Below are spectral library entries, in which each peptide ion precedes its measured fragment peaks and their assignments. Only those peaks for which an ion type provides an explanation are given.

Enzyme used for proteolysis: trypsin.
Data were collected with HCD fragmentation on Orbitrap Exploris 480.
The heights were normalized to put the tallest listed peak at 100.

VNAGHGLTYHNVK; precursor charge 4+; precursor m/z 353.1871
110.071 = 30 [imm. H]
129.102 = 26 [y1-H2O]
130.086 = 12 [y1-NH3]
136.076 = 100 [imm. Y]
147.113 = 22 [y1]
330.676 = 5 [y5^2]
356.857 = 8 [y9^3]
360.225 = 8 [y3]
375.863 = 5 [y10^3]
399.544 = 6 [y11^3]
466.252 = 6 [y8^2]
497.284 = 12 [y4]
534.782 = 7 [y9^2]
563.294 = 6 [y10^2]
660.347 = 7 [y5]
761.396 = 7 [y6]
931.499 = 6 [y8]
Probability correct: 99%

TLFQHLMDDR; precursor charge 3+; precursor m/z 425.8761
101.071 = 15 [imm. Q]
110.071 = 17 [imm. H]
120.081 = 45 [imm. F]
175.119 = 17 [y1]
187.144 = 100 [a2]
197.128 = 6 [b2-H2O]
215.139 = 13 [b2]
223.155 = 3 [HL-CO internal]
233.165 = 5 [LF-CO internal]
251.150 = 5 [HL internal]
261.160 = 2 [LF internal]
276.134 = 7 [FQ internal]
290.146 = 31 [y2]
393.681 = 32 [y6^2]
405.173 = 5 [y3]
413.193 = 12 [FQH internal]
448.706 = 11 [y7-H2O^2]
449.200 = 13 [y7-NH3^2]
457.711 = 3 [y7^2]
497.218 = 5 [HLMD internal]
526.277 = 4 [LFQH internal]
531.245 = 22 [y8^2]
536.213 = 19 [y4]
587.786 = 5 [y9^2]
649.297 = 29 [y5]
786.356 = 36 [y6]
897.384 = 3 [y7-NH3]
914.416 = 3 [y7]
Probability correct: 99%

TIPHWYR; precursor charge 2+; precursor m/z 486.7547
110.071 = 48 [imm. H]
136.076 = 36 [imm. Y]
159.092 = 12 [imm. W]
175.119 = 28 [y1]
187.144 = 100 [a2]
197.129 = 9 [b2-H2O]
215.139 = 26 [b2]
235.119 = 24 [PH internal]
331.164 = 42 [y4^2]
379.690 = 73 [y5^2]
524.262 = 33 [y3]
661.321 = 18 [y4]
758.373 = 92 [y5]
Probability correct: 90%

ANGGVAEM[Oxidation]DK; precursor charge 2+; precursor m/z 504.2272
129.102 = 24 [y1-H2O]
130.086 = 8 [y1-NH3]
147.113 = 21 [y1]
158.092 = 8 [a2]
169.061 = 22 [b2-NH3]
186.087 = 34 [b2]
229.094 = 8 [NGG internal]
243.108 = 7 [b3]
262.139 = 32 [y2]
283.104 = 49 [b4-NH3]
345.177 = 7 [y3-CH4SO]
382.171 = 7 [b5-NH3]
409.175 = 15 [y3]
520.206 = 6 [y4-H2O]
538.218 = 19 [y4]
545.257 = 34 [y5-CH4SO]
609.255 = 100 [y5]
644.323 = 7 [y6-CH4SO]
701.344 = 8 [y7-CH4SO]
708.322 = 18 [y6]
758.367 = 27 [y8-CH4SO]
765.345 = 18 [y7]
822.366 = 48 [y8]
Probability correct: 99%